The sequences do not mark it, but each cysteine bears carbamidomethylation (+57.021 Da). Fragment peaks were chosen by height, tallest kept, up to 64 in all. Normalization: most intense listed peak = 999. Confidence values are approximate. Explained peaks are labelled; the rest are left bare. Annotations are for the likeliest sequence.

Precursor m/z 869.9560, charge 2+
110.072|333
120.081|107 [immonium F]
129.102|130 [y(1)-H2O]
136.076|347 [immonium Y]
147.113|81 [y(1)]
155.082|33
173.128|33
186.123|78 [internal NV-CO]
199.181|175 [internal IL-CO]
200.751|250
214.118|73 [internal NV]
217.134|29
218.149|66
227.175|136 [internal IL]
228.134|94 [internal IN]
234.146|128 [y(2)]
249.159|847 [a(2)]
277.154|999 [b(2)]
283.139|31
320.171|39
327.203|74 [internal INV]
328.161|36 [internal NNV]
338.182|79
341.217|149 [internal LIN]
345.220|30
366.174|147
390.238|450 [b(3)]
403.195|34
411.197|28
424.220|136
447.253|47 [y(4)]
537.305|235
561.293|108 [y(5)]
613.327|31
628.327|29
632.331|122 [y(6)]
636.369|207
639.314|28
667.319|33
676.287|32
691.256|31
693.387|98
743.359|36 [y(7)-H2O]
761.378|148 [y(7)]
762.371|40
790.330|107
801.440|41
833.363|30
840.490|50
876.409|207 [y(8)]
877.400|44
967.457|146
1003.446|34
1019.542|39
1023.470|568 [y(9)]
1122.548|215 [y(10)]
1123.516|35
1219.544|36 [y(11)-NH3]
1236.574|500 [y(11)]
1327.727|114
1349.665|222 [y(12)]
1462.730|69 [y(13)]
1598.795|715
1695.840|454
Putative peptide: YILINVFDEANNVSK [99%]
PTMs: none
Monoisotopic mass: 1737.8938 Da
Mass error: +2.1 ppm
Share of listed intensity explained: 62%
Bonds covered: 12 of 14
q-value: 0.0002
From protein: Sex-regulated protein janus-A (100576467, A0A7M7G9V0)
Protein positions: 53-67
Measured neutral mass: 1737.897 Da
Order taken from the database: Y1-I2, N12-V13

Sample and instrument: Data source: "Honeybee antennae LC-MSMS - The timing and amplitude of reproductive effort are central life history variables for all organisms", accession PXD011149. The sample was prepared from Apis mellifera. Protease used: trypsin. Measured on Q Exactive.